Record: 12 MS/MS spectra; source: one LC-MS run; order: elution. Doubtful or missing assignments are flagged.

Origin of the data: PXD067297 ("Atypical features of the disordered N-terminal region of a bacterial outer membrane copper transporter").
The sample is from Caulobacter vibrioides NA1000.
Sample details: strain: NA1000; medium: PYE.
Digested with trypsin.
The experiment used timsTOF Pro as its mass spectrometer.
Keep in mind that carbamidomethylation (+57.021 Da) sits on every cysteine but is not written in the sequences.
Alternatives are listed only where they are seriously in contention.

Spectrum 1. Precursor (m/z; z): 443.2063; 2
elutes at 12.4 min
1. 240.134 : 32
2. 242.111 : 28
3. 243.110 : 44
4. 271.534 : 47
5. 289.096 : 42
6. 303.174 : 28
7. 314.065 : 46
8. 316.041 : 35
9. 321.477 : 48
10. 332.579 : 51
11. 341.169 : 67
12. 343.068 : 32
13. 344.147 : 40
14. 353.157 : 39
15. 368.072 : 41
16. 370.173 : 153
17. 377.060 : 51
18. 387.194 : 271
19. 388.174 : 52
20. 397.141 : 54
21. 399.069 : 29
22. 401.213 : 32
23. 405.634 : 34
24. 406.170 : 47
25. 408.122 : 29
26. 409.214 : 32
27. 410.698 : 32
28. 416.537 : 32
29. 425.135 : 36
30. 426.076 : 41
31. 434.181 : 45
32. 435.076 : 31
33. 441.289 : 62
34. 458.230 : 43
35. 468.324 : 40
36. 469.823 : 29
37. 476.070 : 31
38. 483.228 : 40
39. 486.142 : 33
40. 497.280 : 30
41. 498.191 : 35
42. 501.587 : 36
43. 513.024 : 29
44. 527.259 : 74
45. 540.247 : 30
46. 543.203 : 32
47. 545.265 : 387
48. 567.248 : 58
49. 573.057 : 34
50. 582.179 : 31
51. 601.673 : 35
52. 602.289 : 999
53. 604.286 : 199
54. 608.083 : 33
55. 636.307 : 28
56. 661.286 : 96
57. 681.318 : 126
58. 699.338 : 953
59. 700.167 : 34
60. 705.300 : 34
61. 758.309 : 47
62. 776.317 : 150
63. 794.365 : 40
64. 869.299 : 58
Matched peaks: y3 387.19, y4 458.23, y5 545.27, y6 602.29, y7 699.34, y3-NH3 370.17, y5-H2O 527.26, y7-H2O 681.32, y7-H2O(2+) 341.17, internal PGS 242.11
Proposed peptide: DAPGSAPDR
Confidence in the match: secure, 99%
Monoisotopic mass: 884.3988 Da; Mass error: -0.9 ppm; Share of listed intensity explained: 56%; Source protein: Outer membrane protein assembly factor BamA (bamA, A0A0H3C9L0)

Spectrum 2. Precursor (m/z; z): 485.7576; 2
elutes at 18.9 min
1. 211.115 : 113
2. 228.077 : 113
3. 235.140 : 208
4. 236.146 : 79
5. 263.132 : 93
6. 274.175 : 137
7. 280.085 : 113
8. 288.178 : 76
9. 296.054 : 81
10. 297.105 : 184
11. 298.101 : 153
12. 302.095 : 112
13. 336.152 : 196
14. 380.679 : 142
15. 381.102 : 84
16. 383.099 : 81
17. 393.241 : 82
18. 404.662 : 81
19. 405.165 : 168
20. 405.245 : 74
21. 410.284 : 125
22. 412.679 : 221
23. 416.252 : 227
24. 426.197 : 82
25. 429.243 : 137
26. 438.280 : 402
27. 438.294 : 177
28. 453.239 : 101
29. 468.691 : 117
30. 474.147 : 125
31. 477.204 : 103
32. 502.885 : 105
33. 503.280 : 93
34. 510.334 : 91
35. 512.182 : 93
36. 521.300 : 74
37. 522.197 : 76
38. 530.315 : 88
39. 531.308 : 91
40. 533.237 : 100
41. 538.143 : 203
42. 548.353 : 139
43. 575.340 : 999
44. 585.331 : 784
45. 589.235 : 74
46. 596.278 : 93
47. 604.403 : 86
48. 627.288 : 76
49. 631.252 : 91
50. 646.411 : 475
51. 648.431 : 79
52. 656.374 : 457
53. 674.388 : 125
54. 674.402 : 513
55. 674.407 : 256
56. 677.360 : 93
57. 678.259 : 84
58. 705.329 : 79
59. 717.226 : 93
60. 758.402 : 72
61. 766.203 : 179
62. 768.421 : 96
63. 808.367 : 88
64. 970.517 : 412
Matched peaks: none made
Proposed peptide: no confident match

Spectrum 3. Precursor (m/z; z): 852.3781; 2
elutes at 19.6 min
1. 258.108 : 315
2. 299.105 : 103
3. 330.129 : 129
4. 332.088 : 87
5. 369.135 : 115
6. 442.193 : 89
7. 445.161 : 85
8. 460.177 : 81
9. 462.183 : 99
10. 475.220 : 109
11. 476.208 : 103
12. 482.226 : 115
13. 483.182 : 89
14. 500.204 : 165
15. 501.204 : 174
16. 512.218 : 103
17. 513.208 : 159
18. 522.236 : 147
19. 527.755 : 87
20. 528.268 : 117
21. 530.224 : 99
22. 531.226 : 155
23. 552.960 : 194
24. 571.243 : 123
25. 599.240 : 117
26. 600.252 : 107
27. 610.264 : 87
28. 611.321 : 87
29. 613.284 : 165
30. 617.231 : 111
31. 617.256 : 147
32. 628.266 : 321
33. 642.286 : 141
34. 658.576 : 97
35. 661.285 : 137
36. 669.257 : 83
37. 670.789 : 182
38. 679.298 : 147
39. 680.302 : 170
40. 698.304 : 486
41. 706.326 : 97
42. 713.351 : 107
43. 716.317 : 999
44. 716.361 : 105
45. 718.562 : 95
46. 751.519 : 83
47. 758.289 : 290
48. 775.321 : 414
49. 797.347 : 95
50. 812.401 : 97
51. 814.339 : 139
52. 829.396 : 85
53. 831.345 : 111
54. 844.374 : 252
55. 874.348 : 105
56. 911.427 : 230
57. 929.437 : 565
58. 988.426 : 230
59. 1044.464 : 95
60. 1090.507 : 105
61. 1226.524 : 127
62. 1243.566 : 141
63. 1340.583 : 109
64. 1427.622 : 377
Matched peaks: y4 462.18, y6 661.29, y7 775.32, y9 988.43, b6 530.22, b7 617.26, b8 716.32, b10 929.44, y2-H2O 258.11, y3-NH3 330.13, y4-NH3 445.16, y7-NH3 758.29, b6-H2O 512.22, b7-H2O 599.24, b8-H2O 698.30, b10-H2O 911.43, b14-NH3 1340.58
Proposed peptide: TDGGQASVNVNAQDAQE
Confidence in the match: probable, 90%
Monoisotopic mass: 1702.7394 Da; Mass error: +1.3 ppm; Share of listed intensity explained: 43%; Source protein: Exported protein (CCNA_01521, A0A0H3C6U0)

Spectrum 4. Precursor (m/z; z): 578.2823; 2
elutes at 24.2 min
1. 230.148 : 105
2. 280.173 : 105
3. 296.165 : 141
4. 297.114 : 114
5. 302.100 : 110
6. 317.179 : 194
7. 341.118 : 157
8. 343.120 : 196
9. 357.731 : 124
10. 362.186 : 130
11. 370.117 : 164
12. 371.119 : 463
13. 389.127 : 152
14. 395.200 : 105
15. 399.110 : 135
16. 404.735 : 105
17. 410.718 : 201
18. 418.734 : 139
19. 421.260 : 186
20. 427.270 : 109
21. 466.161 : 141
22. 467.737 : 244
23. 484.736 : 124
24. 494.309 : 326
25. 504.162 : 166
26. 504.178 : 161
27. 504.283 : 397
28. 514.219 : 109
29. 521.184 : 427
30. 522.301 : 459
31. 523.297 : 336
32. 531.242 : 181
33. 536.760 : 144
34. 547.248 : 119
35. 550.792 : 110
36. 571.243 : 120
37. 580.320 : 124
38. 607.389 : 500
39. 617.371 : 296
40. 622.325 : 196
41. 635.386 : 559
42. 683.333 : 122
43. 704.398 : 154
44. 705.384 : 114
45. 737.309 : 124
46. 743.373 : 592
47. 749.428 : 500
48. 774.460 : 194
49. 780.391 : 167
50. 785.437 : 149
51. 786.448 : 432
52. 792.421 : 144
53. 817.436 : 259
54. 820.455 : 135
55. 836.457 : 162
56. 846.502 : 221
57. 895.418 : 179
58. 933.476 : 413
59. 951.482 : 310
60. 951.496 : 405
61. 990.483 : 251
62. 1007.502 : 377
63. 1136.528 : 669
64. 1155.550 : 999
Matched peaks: y5 521.18, b4 421.26, b5 522.30, b6 635.39, b7 749.43, b8 836.46, b8(2+) 418.73, b9 951.50, y3-H2O 302.10, y4-H2O 389.13, y5-NH3 504.16, b6-H2O 617.37, b9-H2O 933.48, b9-NH3(2+) 467.74, a3 280.17, a5 494.31, a6 607.39
Proposed peptide: IGHLTINSDGE
Confidence in the match: secure, 99%
Monoisotopic mass: 1154.5568 Da; Mass error: -5.8 ppm; Share of listed intensity explained: 33%; Source protein: Exported protein (CCNA_01521, A0A0H3C6U0)

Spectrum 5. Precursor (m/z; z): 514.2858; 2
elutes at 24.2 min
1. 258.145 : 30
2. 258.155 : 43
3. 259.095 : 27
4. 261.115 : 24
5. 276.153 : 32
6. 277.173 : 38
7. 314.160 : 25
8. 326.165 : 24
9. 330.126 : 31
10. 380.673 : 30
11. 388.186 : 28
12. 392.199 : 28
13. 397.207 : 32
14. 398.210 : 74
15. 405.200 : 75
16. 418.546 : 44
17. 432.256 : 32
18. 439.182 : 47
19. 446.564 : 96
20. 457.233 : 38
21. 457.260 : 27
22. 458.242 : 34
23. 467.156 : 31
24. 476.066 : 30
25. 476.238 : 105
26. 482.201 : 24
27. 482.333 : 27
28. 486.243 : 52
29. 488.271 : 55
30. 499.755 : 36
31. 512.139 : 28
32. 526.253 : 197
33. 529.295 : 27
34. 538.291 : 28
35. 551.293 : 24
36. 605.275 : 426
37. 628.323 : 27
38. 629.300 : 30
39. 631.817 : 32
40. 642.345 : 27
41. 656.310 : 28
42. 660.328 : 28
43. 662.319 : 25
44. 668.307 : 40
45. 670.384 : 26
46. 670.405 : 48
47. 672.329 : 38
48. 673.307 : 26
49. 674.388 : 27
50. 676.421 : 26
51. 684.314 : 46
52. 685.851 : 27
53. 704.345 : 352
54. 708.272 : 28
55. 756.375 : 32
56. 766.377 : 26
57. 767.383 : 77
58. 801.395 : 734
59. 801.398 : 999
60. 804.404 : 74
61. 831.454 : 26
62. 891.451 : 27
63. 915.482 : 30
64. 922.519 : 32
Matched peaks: y2 276.15, y3 405.20, y4 476.24, y5 605.28, y6 704.35, y7 801.40, y2-H2O 258.15, y7-H2O(2+) 392.20, internal EE 259.10, internal PVEA 397.21, internal PVEAE 526.25
Proposed peptide: ILPVEAEEK
Confidence in the match: secure, 99%
Monoisotopic mass: 1026.5597 Da; Mass error: -2.6 ppm; Share of listed intensity explained: 47%; Source protein: Multimodular transpeptidase-transglycosylase PBP 1A (pbp1A, A0A0H3C701)

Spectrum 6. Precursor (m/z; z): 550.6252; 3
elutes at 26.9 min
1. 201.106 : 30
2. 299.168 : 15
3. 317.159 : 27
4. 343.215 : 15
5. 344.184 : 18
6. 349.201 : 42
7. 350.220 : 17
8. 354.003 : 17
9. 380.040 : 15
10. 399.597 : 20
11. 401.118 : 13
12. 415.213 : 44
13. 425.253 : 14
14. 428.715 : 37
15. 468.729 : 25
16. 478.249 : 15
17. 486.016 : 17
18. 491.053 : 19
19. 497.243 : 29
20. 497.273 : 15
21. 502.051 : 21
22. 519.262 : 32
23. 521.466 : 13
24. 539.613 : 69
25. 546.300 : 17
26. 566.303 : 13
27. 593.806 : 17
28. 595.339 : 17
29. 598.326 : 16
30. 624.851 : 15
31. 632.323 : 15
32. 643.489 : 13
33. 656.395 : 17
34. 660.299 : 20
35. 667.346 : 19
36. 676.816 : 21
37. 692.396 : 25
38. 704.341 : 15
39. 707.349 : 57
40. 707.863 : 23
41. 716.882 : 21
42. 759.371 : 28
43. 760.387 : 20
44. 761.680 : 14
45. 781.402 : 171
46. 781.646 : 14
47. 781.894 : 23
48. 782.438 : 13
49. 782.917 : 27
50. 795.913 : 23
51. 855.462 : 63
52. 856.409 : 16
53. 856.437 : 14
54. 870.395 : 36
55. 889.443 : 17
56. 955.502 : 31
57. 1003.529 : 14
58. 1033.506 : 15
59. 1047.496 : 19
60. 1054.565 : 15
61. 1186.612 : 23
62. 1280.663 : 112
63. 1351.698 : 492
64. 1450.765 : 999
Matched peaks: y5 595.34, y6 692.40, y7 855.46, y11 1280.66, y12 1351.70, y13 1450.77, b3 299.17, y11-NH3(2+) 632.32, y12-H2O(2+) 667.35, y13-H2O(2+) 716.88, y14-NH3(2+) 781.40, b6-NH3 566.30, b10-H2O(2+) 519.26
Proposed peptide: AQVAGRPDYPVFTTK
Confidence in the match: uncertain, 60%

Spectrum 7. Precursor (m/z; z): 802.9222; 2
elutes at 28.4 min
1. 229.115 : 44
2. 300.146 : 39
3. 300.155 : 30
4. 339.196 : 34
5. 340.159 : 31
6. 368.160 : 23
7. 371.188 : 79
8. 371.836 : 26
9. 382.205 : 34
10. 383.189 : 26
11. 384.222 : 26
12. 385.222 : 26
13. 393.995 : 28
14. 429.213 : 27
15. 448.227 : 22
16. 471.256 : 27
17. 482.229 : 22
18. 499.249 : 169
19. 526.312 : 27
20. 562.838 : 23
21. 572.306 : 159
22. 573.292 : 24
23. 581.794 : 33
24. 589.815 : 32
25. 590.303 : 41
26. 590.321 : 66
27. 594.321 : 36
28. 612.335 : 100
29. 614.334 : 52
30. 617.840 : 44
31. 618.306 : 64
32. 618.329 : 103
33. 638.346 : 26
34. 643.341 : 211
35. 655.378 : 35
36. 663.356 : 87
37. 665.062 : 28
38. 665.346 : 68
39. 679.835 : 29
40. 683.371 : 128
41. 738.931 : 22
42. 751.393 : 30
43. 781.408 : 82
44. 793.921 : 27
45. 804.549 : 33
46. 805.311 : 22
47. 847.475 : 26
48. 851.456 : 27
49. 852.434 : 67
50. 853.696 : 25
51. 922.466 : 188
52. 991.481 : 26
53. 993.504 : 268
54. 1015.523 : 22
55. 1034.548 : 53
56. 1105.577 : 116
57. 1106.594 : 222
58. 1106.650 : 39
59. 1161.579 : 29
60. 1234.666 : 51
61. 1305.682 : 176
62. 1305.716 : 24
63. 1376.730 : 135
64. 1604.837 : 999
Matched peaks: y6 572.31, y7 643.34, y10 922.47, y11 993.50, y12 1106.59, y14 1234.67, y14(2+) 617.84, y15 1305.68, y16 1376.73, b2 229.12, b3 300.16, b4 371.19, b6 499.25, b7 612.34, b8 683.37, b7-H2O 594.32, b12-H2O 1015.52, b16-H2O(2+) 663.36, a6 471.26, a8 655.38, p-H2O(2+) 793.92, p 1604.84
Proposed peptide: DLAAGALAAAHAPAAADK
Confidence in the match: probable, 90%
Monoisotopic mass: 1603.8318 Da; Mass error: -1.2 ppm; Share of listed intensity explained: 67%; Source protein: NADH-ubiquinone oxidoreductase (CCNA_03538, A0A0H3CF78)

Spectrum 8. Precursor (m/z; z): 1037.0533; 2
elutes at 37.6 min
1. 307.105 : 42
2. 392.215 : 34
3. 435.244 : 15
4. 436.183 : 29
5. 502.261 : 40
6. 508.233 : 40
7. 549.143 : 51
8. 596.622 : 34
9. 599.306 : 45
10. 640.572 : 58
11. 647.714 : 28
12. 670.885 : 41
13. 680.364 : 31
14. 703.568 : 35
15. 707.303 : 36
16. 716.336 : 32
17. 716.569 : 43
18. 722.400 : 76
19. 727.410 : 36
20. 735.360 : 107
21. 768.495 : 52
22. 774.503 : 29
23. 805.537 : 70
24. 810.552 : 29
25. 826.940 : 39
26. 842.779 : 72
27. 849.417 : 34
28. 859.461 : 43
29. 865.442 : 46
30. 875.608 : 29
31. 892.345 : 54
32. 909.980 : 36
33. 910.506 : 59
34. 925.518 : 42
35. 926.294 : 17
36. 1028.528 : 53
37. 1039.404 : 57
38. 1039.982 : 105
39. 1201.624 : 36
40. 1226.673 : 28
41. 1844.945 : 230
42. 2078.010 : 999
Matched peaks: y3 392.22, y7 735.36, b7 599.31, b8 727.41, b10 925.52, b19 1844.95, y4-H2O 502.26, p-NH3(2+) 1028.53
Proposed peptide: GASINGVKPTAQTIASGQYPL
Confidence in the match: favoured, 80%

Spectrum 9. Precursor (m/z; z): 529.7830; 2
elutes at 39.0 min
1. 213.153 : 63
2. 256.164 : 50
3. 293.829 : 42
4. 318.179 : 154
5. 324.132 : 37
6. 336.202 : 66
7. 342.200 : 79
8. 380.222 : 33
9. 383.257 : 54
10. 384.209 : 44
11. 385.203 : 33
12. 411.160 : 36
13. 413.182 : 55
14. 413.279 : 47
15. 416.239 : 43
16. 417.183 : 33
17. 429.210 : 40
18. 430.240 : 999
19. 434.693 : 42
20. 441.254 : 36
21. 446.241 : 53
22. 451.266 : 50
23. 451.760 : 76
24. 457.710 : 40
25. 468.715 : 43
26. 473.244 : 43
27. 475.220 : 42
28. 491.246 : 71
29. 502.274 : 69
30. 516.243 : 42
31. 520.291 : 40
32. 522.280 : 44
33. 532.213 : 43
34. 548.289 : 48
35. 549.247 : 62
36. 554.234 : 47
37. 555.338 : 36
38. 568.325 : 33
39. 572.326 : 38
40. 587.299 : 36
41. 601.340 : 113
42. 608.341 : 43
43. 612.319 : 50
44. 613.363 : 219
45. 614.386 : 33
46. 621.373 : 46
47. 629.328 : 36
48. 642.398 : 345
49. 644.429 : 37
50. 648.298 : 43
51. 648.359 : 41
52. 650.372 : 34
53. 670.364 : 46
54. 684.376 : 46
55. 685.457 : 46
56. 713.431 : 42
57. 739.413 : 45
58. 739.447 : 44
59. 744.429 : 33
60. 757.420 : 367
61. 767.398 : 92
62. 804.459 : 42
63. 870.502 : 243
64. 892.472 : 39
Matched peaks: y4 430.24, y6 642.40, y7 757.42, y8 870.50, b4 417.18, b6 629.33, y7-H2O 739.41, a6 601.34, internal LDL 342.20, internal MLDL 473.24
Proposed peptide: GMLDLVPSAR
Confidence in the match: uncertain, 55%

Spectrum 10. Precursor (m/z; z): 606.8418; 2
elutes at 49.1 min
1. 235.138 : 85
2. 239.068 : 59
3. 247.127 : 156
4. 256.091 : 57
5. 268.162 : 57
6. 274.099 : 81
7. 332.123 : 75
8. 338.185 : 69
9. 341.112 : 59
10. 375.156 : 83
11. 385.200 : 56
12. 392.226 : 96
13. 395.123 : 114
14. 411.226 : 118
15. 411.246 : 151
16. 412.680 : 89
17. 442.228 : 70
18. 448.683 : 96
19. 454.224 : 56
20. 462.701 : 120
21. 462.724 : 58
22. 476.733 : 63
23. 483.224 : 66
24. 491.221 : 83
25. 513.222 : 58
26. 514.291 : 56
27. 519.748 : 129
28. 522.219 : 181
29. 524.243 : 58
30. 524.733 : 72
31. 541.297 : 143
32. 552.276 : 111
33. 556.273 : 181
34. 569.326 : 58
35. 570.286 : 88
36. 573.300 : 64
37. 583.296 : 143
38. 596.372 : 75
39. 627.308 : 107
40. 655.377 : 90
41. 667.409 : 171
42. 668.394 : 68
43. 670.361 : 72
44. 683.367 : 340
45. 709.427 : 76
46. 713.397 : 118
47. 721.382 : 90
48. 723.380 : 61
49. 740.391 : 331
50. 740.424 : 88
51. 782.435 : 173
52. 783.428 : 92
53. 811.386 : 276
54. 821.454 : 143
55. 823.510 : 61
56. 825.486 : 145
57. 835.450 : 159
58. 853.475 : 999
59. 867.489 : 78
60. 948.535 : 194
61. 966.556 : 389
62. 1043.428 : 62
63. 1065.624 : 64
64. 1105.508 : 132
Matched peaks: y2 247.13, b7 683.37, b8 782.44, b9 853.48, b10 966.56, b11 1065.62, a7 655.38
Proposed peptide: ILGQGDVVALVE
Confidence in the match: favoured, 75%

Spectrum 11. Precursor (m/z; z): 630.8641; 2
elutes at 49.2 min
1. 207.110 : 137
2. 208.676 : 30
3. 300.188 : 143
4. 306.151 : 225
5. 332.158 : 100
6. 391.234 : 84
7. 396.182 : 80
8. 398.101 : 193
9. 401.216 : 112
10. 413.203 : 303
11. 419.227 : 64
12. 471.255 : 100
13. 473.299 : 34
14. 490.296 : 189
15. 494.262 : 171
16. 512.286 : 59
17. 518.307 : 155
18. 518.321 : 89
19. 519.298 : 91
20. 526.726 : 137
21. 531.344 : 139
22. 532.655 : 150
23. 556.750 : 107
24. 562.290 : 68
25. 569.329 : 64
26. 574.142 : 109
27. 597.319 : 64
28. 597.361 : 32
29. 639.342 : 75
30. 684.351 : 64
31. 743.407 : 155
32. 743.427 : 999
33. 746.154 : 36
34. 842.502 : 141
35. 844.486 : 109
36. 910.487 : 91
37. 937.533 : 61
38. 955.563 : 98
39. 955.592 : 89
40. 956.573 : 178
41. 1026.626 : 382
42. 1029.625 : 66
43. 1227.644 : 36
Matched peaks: y5 531.34, y7 743.43, y8 842.50, y9 955.59, y10 1026.63, b3 306.15, b4 419.23, b5 518.31, b4-H2O 401.22, a2 207.11, a4 391.23, internal PDSL 413.20
Proposed peptide: SFALVPDSLIAK
Confidence in the match: probable, 85%
Monoisotopic mass: 1259.7125 Da; Mass error: +0.9 ppm; Share of listed intensity explained: 49%; Source protein: ABC transporter substrate-binding protein (CCNA_02716, A0A0H3CCW7)

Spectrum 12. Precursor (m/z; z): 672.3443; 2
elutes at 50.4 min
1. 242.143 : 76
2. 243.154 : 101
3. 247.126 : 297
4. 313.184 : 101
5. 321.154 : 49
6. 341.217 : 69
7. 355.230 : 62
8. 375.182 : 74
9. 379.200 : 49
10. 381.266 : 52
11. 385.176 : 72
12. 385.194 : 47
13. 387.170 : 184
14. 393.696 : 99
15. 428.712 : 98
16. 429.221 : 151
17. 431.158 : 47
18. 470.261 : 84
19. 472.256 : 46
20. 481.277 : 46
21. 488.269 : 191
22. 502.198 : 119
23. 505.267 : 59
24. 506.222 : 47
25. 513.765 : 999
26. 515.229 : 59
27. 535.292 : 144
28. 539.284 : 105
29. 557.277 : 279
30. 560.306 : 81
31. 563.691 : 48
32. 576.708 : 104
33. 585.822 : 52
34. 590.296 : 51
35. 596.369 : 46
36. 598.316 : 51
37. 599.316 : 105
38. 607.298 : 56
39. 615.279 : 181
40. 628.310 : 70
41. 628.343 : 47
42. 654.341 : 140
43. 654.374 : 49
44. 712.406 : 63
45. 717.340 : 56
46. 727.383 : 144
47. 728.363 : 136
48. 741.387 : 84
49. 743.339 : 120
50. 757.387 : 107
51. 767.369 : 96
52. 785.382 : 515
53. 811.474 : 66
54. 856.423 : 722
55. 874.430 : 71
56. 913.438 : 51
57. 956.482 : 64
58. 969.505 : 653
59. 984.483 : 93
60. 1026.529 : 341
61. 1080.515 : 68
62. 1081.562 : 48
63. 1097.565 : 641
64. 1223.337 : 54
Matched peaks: y2 247.13, y4 375.18, y5 488.27, y9 874.43, b3 355.23, b4 470.26, b6 654.34, b7 785.38, b8 856.42, b9 969.51, b10 1026.53, b11 1097.57, b7-H2O 767.37, a7 757.39, internal ALGA 313.18, internal LGAV 341.22, internal PSMA 387.17, internal DPSM 431.16
Proposed peptide: IQLDPSMALGAVE
Confidence in the match: secure, 99%
Monoisotopic mass: 1342.6803 Da; Mass error: -4.6 ppm; Share of listed intensity explained: 48%; Source protein: Multimodular transpeptidase-transglycosylase PbpX (pbpX, A0A0H3C6C5)